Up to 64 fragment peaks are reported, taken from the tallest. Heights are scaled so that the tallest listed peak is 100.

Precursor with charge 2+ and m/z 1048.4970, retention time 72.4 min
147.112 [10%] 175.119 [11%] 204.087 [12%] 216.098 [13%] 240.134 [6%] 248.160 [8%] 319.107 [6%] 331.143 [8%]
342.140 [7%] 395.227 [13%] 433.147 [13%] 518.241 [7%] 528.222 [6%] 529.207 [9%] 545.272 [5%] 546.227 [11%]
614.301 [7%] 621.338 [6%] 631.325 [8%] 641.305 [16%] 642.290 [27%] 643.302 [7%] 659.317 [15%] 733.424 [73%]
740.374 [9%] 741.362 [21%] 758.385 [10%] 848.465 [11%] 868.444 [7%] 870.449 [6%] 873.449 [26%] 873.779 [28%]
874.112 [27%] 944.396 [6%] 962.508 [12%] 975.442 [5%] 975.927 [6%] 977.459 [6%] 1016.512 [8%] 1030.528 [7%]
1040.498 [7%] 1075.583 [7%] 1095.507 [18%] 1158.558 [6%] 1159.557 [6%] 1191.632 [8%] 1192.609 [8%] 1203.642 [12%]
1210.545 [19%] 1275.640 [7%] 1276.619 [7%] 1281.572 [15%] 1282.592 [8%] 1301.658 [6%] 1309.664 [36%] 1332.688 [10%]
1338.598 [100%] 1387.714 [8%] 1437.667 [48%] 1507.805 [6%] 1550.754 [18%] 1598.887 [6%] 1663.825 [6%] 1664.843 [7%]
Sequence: NTGC[Carbamidomethyl]LLVGADSC[Carbamidomethyl]DPQLFTK - confident
PTMs: carbamidomethylation on C4 and carbamidomethylation on C12; Elemental formula: C88H142N24O31S2; Calculated monoisotopic mass: 2094.9714 Da; Error: +3.8 ppm; Matched intensity: 58%; Backbone bonds with an ion: 13 of 18; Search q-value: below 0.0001; From protein: Large ribosomal subunit protein uL3m (100116302, A0A7M7IQL7); Residues: 161-179; Organism: Nasonia vitripennis; Neutral mass: 2094.979 Da
Peak identities:
  147.112 y1
  216.098 b2
  248.160 y2
  319.107 TGC[Carbamidomethyl] internal
  331.143 GC[Carbamidomethyl]L internal
  395.227 y3
  433.147 b4
  518.241 a5
  528.222 b5-H2O
  529.207 b5-NH3
  546.227 b5
  631.325 a6
  642.290 b6-NH3
  659.317 b6
  733.424 y6
  740.374 b7-H2O
  741.362 b7-NH3
  758.385 b7
  848.465 y7
  868.444 b9-H2O
  1095.507 y9
  1210.545 y10
  1281.572 y11
  1338.598 y12
  1437.667 y13
  1550.754 y14
  1663.825 y15

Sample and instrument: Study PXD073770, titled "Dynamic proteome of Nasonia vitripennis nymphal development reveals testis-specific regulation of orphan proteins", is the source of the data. This sample is of Nasonia vitripennis origin. The sample was digested using trypsin. For these measurements the instrument was Q Exactive HF.